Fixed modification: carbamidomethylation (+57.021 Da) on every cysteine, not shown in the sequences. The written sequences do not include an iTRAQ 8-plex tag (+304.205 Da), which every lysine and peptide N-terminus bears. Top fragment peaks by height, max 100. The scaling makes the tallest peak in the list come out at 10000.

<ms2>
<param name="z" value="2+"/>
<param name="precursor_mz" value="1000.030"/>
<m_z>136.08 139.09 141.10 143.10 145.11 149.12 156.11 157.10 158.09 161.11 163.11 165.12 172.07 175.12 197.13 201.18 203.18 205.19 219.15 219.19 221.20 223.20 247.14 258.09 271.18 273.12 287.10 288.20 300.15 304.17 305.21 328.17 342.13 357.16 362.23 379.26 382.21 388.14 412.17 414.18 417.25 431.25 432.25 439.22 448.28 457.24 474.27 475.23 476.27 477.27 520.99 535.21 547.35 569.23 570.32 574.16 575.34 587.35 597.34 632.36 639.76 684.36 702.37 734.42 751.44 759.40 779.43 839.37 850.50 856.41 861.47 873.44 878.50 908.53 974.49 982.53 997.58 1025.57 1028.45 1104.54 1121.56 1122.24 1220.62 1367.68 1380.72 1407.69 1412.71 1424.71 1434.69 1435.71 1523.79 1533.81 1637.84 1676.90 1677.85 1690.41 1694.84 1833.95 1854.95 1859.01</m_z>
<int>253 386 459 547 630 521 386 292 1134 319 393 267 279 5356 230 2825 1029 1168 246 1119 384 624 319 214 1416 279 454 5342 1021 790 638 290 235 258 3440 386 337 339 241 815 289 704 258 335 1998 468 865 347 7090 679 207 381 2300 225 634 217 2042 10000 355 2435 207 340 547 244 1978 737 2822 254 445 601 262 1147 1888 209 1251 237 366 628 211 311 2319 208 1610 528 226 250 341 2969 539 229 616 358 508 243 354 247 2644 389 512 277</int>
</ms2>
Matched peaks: y1 +R 175.12, y2 +I 288.20, y3 +E 417.25, y4 +G 474.27, y5 +L 587.35, y6 +D 702.37, y7 +G 759.40, y8 +N 873.44, y9 +T 974.49, y10 +F 1121.56, y11 +V 1220.62, y12 +F 1367.68, y12++ 684.36, y13 +G 1424.71, y14 +V 1523.79, y15 +N 1637.84, b1 +G 362.23, b2 +N 476.27, b3 +V 575.34, b4 +G 632.36, b5 +F 779.43, b6 +V 878.50, b7 +F 1025.57, b11 1412.71, y1-NH3 158.09, y2-NH3 271.18, y4-NH3 457.24, y5-NH3 570.32, y8-NH3 856.41, y10-NH3 1104.54, y13-NH3 1407.69, b6-NH3 861.47, b14-NH3 1694.84, a2 448.28, a3 547.35, a5 751.44, a6 850.50, a7 997.58, NG internal 172.07, FV-CO internal 219.15, FV internal 247.14, TNG internal 273.12, NGD internal 287.10, LGE internal 300.15, VGF internal 304.17, TNGD internal 388.14, intact tag 305.21
Candidate: GNVGFVFTNGDLGEIR
Reliability: firm
Elemental formula: C82[13C]7H139N24[15N]O27
Cleavages seen: 15 of 15
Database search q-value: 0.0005
Organism: Phaeodactylum tricornutum
Measured neutral mass: 1998.045 Da
Order not fixed by the main ion series: none

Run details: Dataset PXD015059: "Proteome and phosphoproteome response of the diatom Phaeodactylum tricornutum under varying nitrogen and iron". Species of origin: Phaeodactylum tricornutum. Sample details: material: cells. Proteins were cut into peptides with trypsin. Data were collected on LTQ Orbitrap Velos.